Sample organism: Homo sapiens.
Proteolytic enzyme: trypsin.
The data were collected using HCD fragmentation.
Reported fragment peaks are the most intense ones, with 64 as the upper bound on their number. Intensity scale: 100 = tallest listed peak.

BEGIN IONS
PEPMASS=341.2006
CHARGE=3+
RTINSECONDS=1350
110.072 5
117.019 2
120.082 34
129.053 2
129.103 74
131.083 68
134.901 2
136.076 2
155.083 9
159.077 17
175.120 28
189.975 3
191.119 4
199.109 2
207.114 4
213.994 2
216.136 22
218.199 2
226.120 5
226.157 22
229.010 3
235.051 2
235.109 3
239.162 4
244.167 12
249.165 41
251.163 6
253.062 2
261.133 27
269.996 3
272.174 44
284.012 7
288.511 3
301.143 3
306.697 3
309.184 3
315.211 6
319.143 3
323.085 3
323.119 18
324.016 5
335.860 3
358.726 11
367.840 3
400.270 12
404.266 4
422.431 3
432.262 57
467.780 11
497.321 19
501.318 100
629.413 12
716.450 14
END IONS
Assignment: SAFSKPTKR
ID confidence: high, 99%
PTMs: none
Formula: C45H76N14O13
Monoisotopic mass: 1020.5716 Da
Explained intensity: 56%
Cleavages seen: 7 of 8
Organism: Homo sapiens
What each peak is: 120.08 = F immonium; 131.08 = a2; 159.08 = b2; 175.12 = y1; 199.11 = PT internal; 207.11 = FS-28 internal; 216.14 = SK internal; 226.16 = KP internal; 235.11 = FS internal; 251.16 = y4^2; 288.51 = y7^3; 306.70 = y5-17^2; 315.21 = y5^2; 358.73 = y6^2; 404.27 = y3; 432.26 = y7^2; 467.78 = y8^2; 501.32 = y4; 629.41 = y5; 716.45 = y6